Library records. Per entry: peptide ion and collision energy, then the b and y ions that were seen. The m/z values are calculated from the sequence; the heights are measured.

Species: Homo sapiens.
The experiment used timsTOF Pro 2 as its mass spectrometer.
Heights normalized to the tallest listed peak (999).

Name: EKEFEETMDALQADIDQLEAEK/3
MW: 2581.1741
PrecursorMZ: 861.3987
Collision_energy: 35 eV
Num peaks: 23
476.235 527 y4
534.256 797 b4
589.319 159 y5
605.750 821 b10²⁺
630.309 460 y11²⁺
662.292 962 b11²⁺
686.851 693 y12²⁺
717.378 502 y6
726.322 999 b12²⁺
761.840 950 b13²⁺
792.341 447 b6
819.354 772 b14²⁺
832.405 803 y7
875.896 67 b15²⁺
893.389 539 b7
945.489 509 y8
1060.516 839 y9
1131.553 956 y10
1139.456 662 b9
1154.020 380 b20²⁺
1210.493 331 b10
1259.611 380 y11
1323.577 417 b11

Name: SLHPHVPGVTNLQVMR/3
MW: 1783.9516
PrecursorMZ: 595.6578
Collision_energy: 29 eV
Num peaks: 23
338.182 558 b3
405.228 438 y3
431.234 349 y7²⁺
435.235 270 b4
462.756 359 b9²⁺
513.280 662 b10²⁺
533.286 527 y4
557.805 267 y10²⁺
570.301 423 b11²⁺
572.294 487 b5
626.844 420 b12²⁺
646.370 803 y5
671.362 346 b6
690.873 515 b13²⁺
760.413 999 y6
768.415 181 b7
825.437 282 b8
861.461 438 y7
924.505 239 b9
960.530 211 y8
1017.551 279 y9
1114.604 401 y10
1139.596 395 b11

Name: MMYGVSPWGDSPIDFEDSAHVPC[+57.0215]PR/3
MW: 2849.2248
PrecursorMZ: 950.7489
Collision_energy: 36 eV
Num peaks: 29
263.088 423 b2
426.152 462 b3
483.173 406 b4
529.255 746 y4
582.241 794 b5
584.264 331 y10²⁺
628.324 462 y5
657.798 654 y11²⁺
669.273 899 b6
715.312 161 y12²⁺
765.382 270 y6
766.326 140 b7
820.380 663 y14²⁺
836.420 362 y7
863.896 741 y15²⁺
923.452 240 y8
949.921 489 y17²⁺
952.406 410 b8
1009.427 375 b9
1038.479 301 y9
1042.960 462 y18²⁺
1091.487 925 y19²⁺
1135.003 999 y20²⁺
1161.496 301 b21²⁺
1184.537 528 y21²⁺
1211.486 126 b11
1213.047 550 y22²⁺
1294.579 515 y23²⁺
1314.590 170 y11

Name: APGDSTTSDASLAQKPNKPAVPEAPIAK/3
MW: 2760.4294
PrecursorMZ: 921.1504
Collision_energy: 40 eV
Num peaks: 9
428.287 961 y4
499.324 560 y5
630.273 530 b7
824.488 575 y8
885.437 908 b18²⁺
895.525 492 y9
992.578 401 y10
1132.064 379 b23²⁺
1211.153 999 y24²⁺